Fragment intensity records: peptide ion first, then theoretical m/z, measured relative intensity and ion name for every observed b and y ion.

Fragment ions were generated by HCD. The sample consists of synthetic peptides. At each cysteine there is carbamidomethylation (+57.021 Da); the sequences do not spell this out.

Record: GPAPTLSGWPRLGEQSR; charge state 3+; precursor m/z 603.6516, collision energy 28
155.081 [200] b2
175.119 [10] y1
226.119 [120] b3
424.219 [10] b5
471.759 [20] y8++
593.310 [70] y10++
636.826 [180] y11++
693.368 [160] y12++
743.892 [200] y13++
792.418 [999] y14++
827.937 [300] y15++

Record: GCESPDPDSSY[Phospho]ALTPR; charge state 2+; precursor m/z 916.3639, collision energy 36
175.119 [220] y1
218.059 [400] b2
272.172 [320] y2
347.102 [60] b3
373.219 [150] y3
557.341 [50] y5
593.761 [340] y10++
800.370 [60] y6
887.402 [90] y7
974.434 [509] y8
1089.461 [160] y9
1186.514 [999] y10
1301.541 [80] y11
1398.594 [80] y12

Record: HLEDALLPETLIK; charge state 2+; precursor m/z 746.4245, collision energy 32
147.113 [210] y1
251.150 [989] b2
260.197 [210] y2
373.281 [80] y3
380.193 [100] b3
396.716 [10] b7++
474.329 [170] y4
495.220 [150] b4
509.764 [10] b9++
560.288 [50] b10++
566.257 [200] b5
603.371 [20] y5
679.341 [420] b6
700.424 [779] y6
792.425 [999] b7
813.508 [180] y7
926.592 [100] y8
997.629 [130] y9
1018.520 [70] b9
1112.656 [170] y10
1119.568 [120] b10
1232.652 [100] b11
1241.699 [500] y11
1345.736 [30] b12
1354.783 [180] y12

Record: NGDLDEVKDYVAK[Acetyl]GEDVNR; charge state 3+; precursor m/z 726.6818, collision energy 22
172.072 [110] b2
287.099 [160] b3
289.162 [30] y2
388.230 [30] y3
400.183 [70] b4
430.217 [240] y7++
465.736 [300] y8++
493.725 [20] b9++
503.257 [130] y4
515.270 [60] y9++
575.257 [100] b10++
624.791 [110] b11++
632.300 [170] y5
644.252 [30] b6
660.309 [90] b12++
689.321 [999] y6
718.362 [130] y12++
743.321 [120] b7
745.362 [320] b13++
767.897 [110] y13++
773.873 [90] b14++
832.418 [150] y14++
838.394 [30] b15++
859.427 [250] y7
889.931 [559] y15++
930.464 [460] y8
945.442 [30] b17++
946.473 [310] y16++
986.443 [70] b9
1003.987 [90] y17++
1029.532 [70] y9
1032.498 [70] y18++
1149.506 [150] b10
1248.574 [170] b11
1319.611 [140] b12